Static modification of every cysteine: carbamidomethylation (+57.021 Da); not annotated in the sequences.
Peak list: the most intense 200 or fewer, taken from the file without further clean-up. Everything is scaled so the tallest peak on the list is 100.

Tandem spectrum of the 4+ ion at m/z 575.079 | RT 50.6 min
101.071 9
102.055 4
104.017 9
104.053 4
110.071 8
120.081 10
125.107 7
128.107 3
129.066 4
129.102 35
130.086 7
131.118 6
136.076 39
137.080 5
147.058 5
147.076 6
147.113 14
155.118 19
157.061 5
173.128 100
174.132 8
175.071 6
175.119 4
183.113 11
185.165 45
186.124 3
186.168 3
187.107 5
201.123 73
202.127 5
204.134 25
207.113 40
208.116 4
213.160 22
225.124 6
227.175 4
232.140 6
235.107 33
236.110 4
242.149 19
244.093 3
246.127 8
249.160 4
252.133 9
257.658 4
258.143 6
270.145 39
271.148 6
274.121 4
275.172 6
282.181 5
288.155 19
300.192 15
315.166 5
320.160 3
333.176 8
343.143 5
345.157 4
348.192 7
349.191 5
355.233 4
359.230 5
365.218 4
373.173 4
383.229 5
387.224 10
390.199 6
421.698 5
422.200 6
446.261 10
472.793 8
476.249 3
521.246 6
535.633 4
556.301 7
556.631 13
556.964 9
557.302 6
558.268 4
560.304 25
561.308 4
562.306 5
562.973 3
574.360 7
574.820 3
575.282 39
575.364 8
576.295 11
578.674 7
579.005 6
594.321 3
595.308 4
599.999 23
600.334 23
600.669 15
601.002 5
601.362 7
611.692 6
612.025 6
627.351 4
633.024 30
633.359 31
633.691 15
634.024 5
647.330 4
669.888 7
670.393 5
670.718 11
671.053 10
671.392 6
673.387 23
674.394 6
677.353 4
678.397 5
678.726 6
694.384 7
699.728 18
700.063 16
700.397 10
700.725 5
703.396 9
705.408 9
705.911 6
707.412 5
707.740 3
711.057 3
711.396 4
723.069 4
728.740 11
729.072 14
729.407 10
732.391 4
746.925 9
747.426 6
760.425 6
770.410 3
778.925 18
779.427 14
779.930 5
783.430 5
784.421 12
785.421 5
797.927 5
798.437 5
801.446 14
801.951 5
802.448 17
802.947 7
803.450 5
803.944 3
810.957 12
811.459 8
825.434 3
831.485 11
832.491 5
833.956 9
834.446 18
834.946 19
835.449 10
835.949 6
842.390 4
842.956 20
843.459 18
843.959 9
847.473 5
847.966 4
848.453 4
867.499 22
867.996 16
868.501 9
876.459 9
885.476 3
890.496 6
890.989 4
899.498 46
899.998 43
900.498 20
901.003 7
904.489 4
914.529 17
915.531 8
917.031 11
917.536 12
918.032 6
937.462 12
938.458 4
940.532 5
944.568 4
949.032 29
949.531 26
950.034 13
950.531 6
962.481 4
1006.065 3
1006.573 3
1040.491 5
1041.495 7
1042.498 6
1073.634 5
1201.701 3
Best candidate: LSSLVIQM[+15.9949]AHKEIKEKLEGK, 99%
PTMs: oxidation on M8
Chemical formula: C101H177N27O31S
Calculated monoisotopic mass: 2296.2825 Da
Protein: A-kinase anchor protein 4 (AKAP4, Q5JQC9)
Protein's organism: Homo sapiens
Measured neutral mass: 2296.287 Da
Order taken from the database: K11-E12, E15-K16
Ions assigned: 147.113 y1 +K | 204.134 y2 +G | 333.176 y3 +E | 446.261 y4 +L | 703.396 y6 +EK | 831.485 y7 +K | 944.568 y8 +I | 472.793 y8++ | 601.362 y10++ +KE | 669.888 y11++ +H | 705.408 y12++ +A | 778.925 y13++ +M[+15.9949] | 842.956 y14++ +Q | 562.306 y14+++ | 899.498 y15++ +I | 599.999 y15+++ | 949.032 y16++ +V | 633.024 y16+++ | 670.718 y17+++ +L | 699.728 y18+++ +S | 728.740 y19+++ +S | 201.123 b2 +LS | 288.155 b3 +S | 129.102 y1-H2O | 130.086 y1-NH3 | 186.124 y2-H2O | 187.107 y2-NH3 | 315.166 y3-H2O | 746.925 y13-CH4SO++ | 770.410 y13-NH3++ | 810.957 y14-CH4SO++ | 833.956 y14-H2O++ | 834.446 y14-NH3++ | 867.499 y15-CH4SO++ | 890.496 y15-H2O++ | 917.031 y16-CH4SO++ | 183.113 b2-H2O | 270.145 b3-H2O | 383.229 b4-H2O | 173.128 a2 | 147.076 internal SS-CO | 157.061 internal SS-H2O | 175.071 internal SS | 185.165 internal LV-CO | 213.160 internal LV | 242.149 internal IQ | 258.143 internal KE | 282.181 internal SLV-H2O | 300.192 internal SLV | 387.224 internal SSLV | 101.071 imm. Q | 102.055 imm. E | 104.053 imm. M | 110.071 imm. H | 174.132 a2 isotope | 186.168 internal LV-CO isotope | 202.127 b2 isotope | 271.148 b3-H2O isotope | 600.334 y15+++ isotope | 600.669 y15+++ 2nd isotope | 601.002 y15+++ 3rd isotope | 633.359 y16+++ isotope | 633.691 y16+++ 2nd isotope | 634.024 y16+++ 3rd isotope | 670.393 y11++ isotope | 671.053 y17+++ isotope | 671.392 y17+++ 2nd isotope | 700.063 y18+++ isotope | 700.397 y18+++ 2nd isotope | 700.725 y18+++ 3rd isotope | 705.911 y12++ isotope | 729.072 y19+++ isotope | 729.407 y19+++ 2nd isotope | 747.426 y13-CH4SO++ isotope | 779.427 y13++ isotope | 779.930 y13++ 2nd isotope | 811.459 y14-CH4SO++ isotope | 832.491 y7 isotope | 834.946 y14-NH3++ isotope | 835.449 y14-NH3++ 2nd isotope | 835.949 y14-NH3++ 3rd isotope | 843.459 y14++ isotope | 843.959 y14++ 2nd isotope | 867.996 y15-CH4SO++ isotope | 868.501 y15-CH4SO++ 2nd isotope | 899.998 y15++ isotope | 900.498 y15++ 2nd isotope | 901.003 y15++ 3rd isotope | 917.536 y16-CH4SO++ isotope | 918.032 y16-CH4SO++ 2nd isotope | 949.531 y16++ isotope | 950.034 y16++ 2nd isotope | 950.531 y16++ 3rd isotope

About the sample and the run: The sample is from Homo sapiens. Experimental condition: material: ejaculated spermatozoa. Digestion of the proteins employed trypsin. Fragmentation | HCD.